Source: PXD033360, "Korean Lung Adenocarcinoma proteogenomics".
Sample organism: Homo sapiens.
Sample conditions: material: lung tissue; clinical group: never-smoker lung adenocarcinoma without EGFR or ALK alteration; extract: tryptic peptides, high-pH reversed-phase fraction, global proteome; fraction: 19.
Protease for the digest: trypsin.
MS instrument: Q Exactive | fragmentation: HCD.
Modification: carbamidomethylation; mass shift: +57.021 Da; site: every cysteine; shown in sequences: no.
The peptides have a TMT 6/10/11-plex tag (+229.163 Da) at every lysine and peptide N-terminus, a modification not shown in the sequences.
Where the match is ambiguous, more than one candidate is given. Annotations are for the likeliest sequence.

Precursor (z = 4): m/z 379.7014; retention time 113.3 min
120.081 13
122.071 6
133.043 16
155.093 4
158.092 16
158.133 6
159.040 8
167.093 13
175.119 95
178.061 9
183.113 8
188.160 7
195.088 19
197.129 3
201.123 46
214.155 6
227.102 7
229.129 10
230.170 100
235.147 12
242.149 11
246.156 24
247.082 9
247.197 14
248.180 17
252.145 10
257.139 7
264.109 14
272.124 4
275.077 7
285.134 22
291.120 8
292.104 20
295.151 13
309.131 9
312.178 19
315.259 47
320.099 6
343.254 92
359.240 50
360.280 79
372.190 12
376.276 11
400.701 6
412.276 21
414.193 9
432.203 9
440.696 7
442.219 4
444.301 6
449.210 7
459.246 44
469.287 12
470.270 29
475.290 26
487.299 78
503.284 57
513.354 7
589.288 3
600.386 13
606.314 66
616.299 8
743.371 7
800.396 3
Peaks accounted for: y1 +R = 175.119, y2 +H = 312.178, y3 +F = 459.246, y4 +F = 606.314, y5 +H = 743.371, y5++ = 372.190, y6 +G = 800.396, y6++ = 400.701, b1 +L = 343.254, b2 +C = 503.284, y1-NH3 = 158.092, y2-NH3 = 295.151, y3-NH3 = 442.219, y4-NH3 = 589.288, y7-NH3++ = 449.210, a1 = 315.259, a2 = 475.290, internal NGH = 309.131, internal HFF = 432.203, Imm-F = 120.081, Imm-C(cam) = 133.043, tag ion = 230.170
Match: LCVNGHFFHR
Est. probability: 99%
Next best: -
Modifications: only the fixed ones | Elemental formula: C66[13C]4H103N20[15N]O15S | Monoisotopic mass: 1514.7768 Da | Intensity explained: 50% | Source protein: [F-actin]-monooxygenase MICAL1 (MICAL1, Q8TDZ2) | Position in protein: 710-719 | Taxon: Homo sapiens | Neutral mass: 1514.776 Da | Residues whose order the peaks leave open: V3-N4